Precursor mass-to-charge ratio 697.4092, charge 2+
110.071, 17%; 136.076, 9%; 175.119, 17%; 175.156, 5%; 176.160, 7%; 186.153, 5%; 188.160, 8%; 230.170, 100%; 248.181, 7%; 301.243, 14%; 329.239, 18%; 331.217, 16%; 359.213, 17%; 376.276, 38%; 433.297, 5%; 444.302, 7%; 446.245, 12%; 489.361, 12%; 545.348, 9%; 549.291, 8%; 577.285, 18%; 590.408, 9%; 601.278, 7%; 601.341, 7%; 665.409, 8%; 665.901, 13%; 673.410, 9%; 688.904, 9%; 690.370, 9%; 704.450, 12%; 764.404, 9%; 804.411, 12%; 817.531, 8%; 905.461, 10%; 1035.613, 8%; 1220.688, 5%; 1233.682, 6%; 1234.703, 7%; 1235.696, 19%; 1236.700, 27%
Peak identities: y1 at 376.276; y2 at 489.361; y3 at 590.408; y4 at 704.450; y5 at 817.531; y7 at 1035.613; b1 at 359.213; b2 at 446.245; b3 at 577.285; b4 at 690.370; b5 at 804.411; b6 at 905.461; a1 at 331.217; a3 at 549.291; p-NH3^2 at 688.904; intact tag at 230.170
Rank 1: [+229.1629]-ESMINTIK[+229.1629]
Confidence: confident, 99%
PTMs: a TMT 6/10/11-plex tag on the N-terminus and a TMT 6/10/11-plex tag on K8 | Error: -1.0 ppm | Matched intensity: 55% | Backbone bonds with an ion: 7 of 7 | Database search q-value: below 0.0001

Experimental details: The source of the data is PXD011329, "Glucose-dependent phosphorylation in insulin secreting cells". Organism: Rattus norvegicus. Conditions of this sample: strain: INS-1E; material: cell lysate; medium: Krebs-Ringer bicarbonate HEPES buffer; multiplexed conditions: high glucose 16.7 mM and low glucose 2.5 mM at 5, 30 and 60 min. Proteins were proteolysed with trypsin. Mass spectrometer: LTQ Orbitrap Elite.